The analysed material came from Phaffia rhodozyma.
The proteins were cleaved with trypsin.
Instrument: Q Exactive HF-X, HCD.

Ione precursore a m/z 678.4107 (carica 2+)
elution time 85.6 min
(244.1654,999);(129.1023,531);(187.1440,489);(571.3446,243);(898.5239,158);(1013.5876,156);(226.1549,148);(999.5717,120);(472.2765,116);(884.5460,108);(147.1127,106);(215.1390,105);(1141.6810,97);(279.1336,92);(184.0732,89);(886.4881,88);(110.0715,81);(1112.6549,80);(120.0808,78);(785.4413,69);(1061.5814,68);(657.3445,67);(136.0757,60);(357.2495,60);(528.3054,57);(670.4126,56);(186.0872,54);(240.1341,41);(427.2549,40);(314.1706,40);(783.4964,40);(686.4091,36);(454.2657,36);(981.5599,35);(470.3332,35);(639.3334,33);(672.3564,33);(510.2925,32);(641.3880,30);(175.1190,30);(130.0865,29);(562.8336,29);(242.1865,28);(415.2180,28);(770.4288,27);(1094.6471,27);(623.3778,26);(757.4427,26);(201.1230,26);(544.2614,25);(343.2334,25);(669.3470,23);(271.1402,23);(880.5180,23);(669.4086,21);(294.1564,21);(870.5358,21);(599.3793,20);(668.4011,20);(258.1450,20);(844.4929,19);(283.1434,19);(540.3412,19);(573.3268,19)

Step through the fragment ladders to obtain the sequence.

Taking the precursor at m/z 678.4107 with its charge of 2+, we get a neutral mass of 1354.807 Da.

The y ions, taken from the C-terminus, build up from water plus a proton (19.018):
y1 147.1127: +128.0949 = K
y2 244.1654: +97.0527 = P
y3 357.2495: +113.0841 = L/I
y4 470.3332: +113.0837 = L/I
y5 599.3793: +129.0461 = E
y6 670.4126: +71.0333 = A
y7 783.4964: +113.0838 = L/I
y8 884.5460: +101.0496 = T
y9 1013.5876: +129.0416 = E
y10 1141.6810: +128.0934 = K
From the end of the y ladder to the whole peptide (MH+): 214.13 = a gap that fits L/I + T (order open)

b ladder, read from the N-terminal end, beginning with a proton (1.007):
b2 215.1390: +214.1317 = a gap that fits L/I + T (order open)
b3 343.2334: +128.0944 = K
b4 472.2765: +129.0431 = E
b5 573.3268: +101.0503 = T
b6 686.4091: +113.0823 = L/I
b7 757.4427: +71.0336 = A
b8 886.4881: +129.0454 = E
b9 999.5717: +113.0836 = L/I
b10 1112.6549: +113.0832 = L/I
Delta (MH+ - H2O - last b): 225.15 = a gap that fits K + P (order open)

Putting the steps together: [214.1317 Da]KETLAELLPK. This is not a full sequence. Any L could be I.

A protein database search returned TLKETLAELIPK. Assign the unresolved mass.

The gap of 214.1317 is TL, calculated 214.132.
Total: 1354.807 Da calculated, 1354.807 Da from the precursor.

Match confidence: almost certain
Peak annotations:
129.1023: y1-H2O
130.0865: y1-NH3
147.1127: y1
187.1440: a2
215.1390: b2
226.1549: y2-H2O
240.1341: int. KE-H2O
242.1865: int. LK
244.1654: y2
258.1450: int. KE
314.1706: int. LAE
343.2334: b3
357.2495: y3
415.2180: int. ETLA
427.2549: int. LAEL
454.2657: b4-H2O
470.3332: y4
472.2765: b4
562.8336: y10-NH3^2
571.3446: y10^2
573.3268: b5
599.3793: y5
668.4011: b6-H2O
669.4086: parent-H2O^2
670.4126: y6
686.4091: b6
757.4427: b7
783.4964: y7
884.5460: y8
886.4881: b8
981.5599: b9-H2O
999.5717: b9
1013.5876: y9
1094.6471: b10-H2O
1112.6549: b10
1141.6810: y10